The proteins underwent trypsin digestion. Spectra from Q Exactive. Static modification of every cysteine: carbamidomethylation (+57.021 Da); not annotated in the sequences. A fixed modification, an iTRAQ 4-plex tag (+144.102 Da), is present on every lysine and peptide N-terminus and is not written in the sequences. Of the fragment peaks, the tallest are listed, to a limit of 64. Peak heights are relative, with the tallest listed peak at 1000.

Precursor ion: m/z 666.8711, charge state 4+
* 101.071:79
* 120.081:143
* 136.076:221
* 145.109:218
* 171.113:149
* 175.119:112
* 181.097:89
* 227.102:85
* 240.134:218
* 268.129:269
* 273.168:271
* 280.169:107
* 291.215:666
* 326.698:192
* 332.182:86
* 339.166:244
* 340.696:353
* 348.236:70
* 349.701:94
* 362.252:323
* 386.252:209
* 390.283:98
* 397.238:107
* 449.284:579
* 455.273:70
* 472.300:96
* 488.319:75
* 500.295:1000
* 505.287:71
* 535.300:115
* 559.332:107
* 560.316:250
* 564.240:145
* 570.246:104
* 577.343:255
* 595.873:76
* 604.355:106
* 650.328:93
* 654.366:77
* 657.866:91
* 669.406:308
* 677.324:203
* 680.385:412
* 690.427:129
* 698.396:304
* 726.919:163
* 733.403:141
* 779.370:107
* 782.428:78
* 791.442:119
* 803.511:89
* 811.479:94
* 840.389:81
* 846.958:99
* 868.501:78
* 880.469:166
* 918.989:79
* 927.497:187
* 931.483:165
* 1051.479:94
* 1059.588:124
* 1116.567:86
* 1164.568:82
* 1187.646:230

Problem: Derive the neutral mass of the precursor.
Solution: 2663.455 Da, from (m/z − 1.00728) × 4.

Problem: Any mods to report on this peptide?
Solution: No.

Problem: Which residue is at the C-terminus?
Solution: K (lysine).

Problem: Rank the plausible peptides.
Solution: QINPTLGSQEDFKDLLQSAK - 99%

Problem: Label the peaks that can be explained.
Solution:
imm(Q): 101.071
imm(F): 120.081
cleaved tag: 145.109
internal LG: 171.113
b1+: 273.168
y4-H2O++: 280.169
y1+: 291.215
y2+: 362.252
b2+: 386.252
y3+: 449.284
a3+: 472.300
b3+: 500.295
internal DFK: 535.300
y4-H2O+: 559.332
y4-NH3+: 560.316
y4+: 577.343
y8++: 595.873
internal DFKD: 650.328
y9++: 669.406
b5-H2O+: 680.385
y5+: 690.427
b5+: 698.396
y10++: 726.919
y11-H2O++: 782.428
y11++: 791.442
y6+: 803.511
b6+: 811.479
y12-NH3++: 846.958
b7+: 868.501
y14-NH3++: 918.989
y14++: 927.497
b14++: 931.483

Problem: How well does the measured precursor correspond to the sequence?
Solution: Compared with the calculated m/z (666.8697), the error amounts to +2.1 ppm.

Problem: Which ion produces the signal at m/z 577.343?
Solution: The peak at m/z 577.343 is assigned to y4+, which represents the last 4 residues (QSAK), charge 1+.

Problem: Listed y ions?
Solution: y1, y2, y3, y4, y5, y6, y8, y9, y10, y11 and y14.